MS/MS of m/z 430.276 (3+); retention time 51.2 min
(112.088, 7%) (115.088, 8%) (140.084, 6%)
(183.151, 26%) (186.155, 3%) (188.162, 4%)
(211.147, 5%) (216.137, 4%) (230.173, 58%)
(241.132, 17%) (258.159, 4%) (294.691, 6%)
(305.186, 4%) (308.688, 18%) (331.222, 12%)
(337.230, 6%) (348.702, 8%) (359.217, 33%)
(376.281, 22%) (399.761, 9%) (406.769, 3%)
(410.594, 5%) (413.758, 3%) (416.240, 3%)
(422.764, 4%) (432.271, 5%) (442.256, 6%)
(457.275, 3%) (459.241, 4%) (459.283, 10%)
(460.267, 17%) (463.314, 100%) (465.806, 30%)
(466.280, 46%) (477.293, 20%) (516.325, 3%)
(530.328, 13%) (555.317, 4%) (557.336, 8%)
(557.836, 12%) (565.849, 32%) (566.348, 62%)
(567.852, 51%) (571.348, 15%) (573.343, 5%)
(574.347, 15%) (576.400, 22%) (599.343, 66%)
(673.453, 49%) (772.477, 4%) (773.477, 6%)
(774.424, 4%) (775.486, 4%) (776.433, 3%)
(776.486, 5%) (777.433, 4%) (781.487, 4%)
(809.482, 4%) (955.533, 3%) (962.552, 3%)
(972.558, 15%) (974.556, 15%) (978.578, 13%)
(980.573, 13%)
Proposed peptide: [TMT6plex]-ETRPISK[TMT6plex]
Conf.: 50%
Also possible: [TMT6plex]-ETRPLSK[TMT6plex] 50%
Leucine and isoleucine cannot be told apart here.
Precursor neutral mass: 1287.806 Da
Peak labels for the leading candidate: imm. R-NH3 (112.088), int. PI-CO (183.151), int. PI (211.147), cleaved tag (230.173), int. TR (258.159), b3++ (308.688), a1 (331.222), y4++ (337.230), b4-NH3++ (348.702), b1 (359.217), y1 (376.281), y5-NH3++ (406.769), b5++ (413.758), a2 (432.271), b2-H2O (442.256), b6++ (457.275), b2 (460.267), y2 (463.314), y6++ (465.806), y3 (576.400), b3-NH3 (599.343), y4 (673.453), b5-NH3 (809.482)

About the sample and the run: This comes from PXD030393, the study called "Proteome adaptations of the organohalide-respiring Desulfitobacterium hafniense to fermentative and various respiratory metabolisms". Material from Desulfitobacterium hafniense DCB-2 was analysed. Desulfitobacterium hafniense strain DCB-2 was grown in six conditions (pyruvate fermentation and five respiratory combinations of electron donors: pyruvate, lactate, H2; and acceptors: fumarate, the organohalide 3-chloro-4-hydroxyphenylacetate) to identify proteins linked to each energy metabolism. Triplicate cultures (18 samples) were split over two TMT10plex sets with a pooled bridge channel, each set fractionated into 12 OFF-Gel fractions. Experimental condition: strain: DCB-2; material: cells; extract: OFF-Gel peptide fraction; fraction: 12. Peptides were generated by digestion with trypsin. Instrument used: Orbitrap Fusion Lumos. Fragmentation used: HCD.